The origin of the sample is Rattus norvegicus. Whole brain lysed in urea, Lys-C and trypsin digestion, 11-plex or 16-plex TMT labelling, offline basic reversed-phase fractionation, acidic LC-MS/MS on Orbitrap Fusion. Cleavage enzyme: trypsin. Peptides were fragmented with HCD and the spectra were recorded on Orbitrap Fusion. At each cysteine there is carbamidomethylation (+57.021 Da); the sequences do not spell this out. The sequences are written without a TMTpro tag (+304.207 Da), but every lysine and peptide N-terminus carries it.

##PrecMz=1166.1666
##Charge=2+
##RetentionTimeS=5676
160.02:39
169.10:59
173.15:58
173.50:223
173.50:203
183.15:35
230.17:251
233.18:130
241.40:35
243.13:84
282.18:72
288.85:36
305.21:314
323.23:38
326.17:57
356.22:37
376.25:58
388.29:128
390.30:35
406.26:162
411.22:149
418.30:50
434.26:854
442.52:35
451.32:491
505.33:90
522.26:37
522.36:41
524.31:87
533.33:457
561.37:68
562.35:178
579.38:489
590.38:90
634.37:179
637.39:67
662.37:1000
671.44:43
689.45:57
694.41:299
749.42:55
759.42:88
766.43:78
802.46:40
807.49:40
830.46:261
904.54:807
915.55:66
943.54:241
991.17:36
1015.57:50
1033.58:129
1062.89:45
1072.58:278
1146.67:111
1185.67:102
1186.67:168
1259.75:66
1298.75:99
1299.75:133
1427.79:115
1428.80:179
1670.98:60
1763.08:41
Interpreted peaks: 451.32 y1 +K, 579.38 y2 +Q, 694.41 y3 +D, 807.49 y4 +I, 904.54 y5 +P, 1033.58 y6 +E, 1146.67 y7 +L, 1259.75 y8 +L, 434.26 b1 +E, 533.33 b2 +V, 662.37 b3 +E, 759.42 b4 +P, 830.46 b5 +A, 943.54 b6 +L, 1072.58 b7 +E, 1185.67 b8 +L, 1298.75 b9 +L, 1427.79 b10 +E, 561.37 y2-H2O, 562.35 y2-NH3, 1015.57 y6-H2O, 406.26 a1, 505.33 a2, 634.37 a3, 802.46 a5, 915.55 a6, 169.10 int. PA, 243.13 int. LE, 282.18 int. PAL, 326.17 int. VEP, 356.22 int. LEL, 411.22 int. EPAL, 524.31 int. PALEL, 637.39 int. PALELL, 305.21 cleaved tag, 1299.75 b9 M+1, 1428.80 b10 M+1
Suggested sequence: EVEPALELLEPIDQK - very high
Mods: only the fixed ones
Formula: C93[13C]14H177N19[15N]4O33
Monoisotopic mass: 2330.3230 Da
Matched intensity: 79%
Cleavages seen: 14 of 14
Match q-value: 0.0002